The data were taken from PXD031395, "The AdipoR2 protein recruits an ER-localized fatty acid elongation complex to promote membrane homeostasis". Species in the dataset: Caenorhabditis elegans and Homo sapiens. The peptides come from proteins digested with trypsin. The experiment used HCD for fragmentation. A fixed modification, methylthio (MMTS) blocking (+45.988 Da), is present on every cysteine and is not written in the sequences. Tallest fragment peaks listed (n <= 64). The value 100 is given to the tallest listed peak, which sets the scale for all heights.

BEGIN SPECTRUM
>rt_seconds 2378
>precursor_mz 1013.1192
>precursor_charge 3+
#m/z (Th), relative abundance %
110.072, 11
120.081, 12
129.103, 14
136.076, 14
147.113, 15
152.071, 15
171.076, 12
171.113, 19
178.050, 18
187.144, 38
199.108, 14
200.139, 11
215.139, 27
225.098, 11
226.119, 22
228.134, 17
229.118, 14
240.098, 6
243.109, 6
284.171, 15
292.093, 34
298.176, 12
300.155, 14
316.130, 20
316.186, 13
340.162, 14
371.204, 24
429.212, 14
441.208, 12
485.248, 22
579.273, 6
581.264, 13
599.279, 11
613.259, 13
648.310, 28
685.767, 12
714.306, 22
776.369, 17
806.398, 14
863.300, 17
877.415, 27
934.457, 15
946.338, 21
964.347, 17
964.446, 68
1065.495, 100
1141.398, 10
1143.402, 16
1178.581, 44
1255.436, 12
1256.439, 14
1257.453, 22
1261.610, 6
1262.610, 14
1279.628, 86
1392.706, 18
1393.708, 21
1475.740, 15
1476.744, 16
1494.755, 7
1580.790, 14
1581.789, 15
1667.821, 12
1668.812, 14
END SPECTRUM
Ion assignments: none
ID: unassigned